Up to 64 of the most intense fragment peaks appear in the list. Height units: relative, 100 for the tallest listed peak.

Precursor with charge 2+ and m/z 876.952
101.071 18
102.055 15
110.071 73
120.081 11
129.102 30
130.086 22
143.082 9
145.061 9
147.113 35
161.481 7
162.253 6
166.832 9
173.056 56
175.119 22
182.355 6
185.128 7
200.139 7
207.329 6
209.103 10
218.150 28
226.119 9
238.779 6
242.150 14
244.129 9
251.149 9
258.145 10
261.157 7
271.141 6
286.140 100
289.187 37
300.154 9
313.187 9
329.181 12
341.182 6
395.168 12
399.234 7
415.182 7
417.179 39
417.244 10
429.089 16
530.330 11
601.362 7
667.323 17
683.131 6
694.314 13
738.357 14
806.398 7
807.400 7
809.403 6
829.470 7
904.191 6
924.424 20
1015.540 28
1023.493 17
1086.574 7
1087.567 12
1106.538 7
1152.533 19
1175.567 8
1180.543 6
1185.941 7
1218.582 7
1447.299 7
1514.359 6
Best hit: (+43.01)-ELMLHAADVEALQAAK - 99%
Modified residues: carbamylation on the N-terminus | Calculated monoisotopic mass: 1751.8876 Da | Share of listed intensity explained: 76% | Backbone bonds with an ion: 14 of 15 | Residues the ladder does not order: L4-H5
Explained peaks: {"101.071": "immonium Q", "102.055": "immonium E", "110.071": "immonium H", "129.102": "y1-H2O", "130.086": "y1-NH3", "143.082": "internal AA", "145.061": "a1", "147.113": "y1", "173.056": "b1", "185.128": "internal AL", "200.139": "y2-H2O", "209.103": "internal HA", "218.150": "y2", "242.150": "internal LQ", "251.149": "internal LH", "258.145": "a2", "271.141": "internal QAA", "286.140": "b2", "289.187": "y3", "300.154": "internal VEA", "313.187": "internal ALQ", "395.168": "internal HAAD", "399.234": "y4-H2O", "415.182": "internal ADVE", "417.179": "b3", "417.244": "y4", "530.330": "y5", "601.362": "y6", "667.323": "b5", "738.357": "b6", "809.403": "b7", "829.470": "y8", "924.424": "b8", "1015.540": "y10", "1023.493": "b9", "1086.574": "y11", "1152.533": "b10"}

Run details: Taxonomy: Homo sapiens. Recorded for this sample: clinical group: histologically normal; time: adult; material: CD4+ T cells; extract: basic reversed-phase peptide fractionation; method: basic reversed-phase fractionation, LTQ Orbitrap Velos; fraction: 06. Peptides were generated by digestion with trypsin. The method of fragmentation was HCD.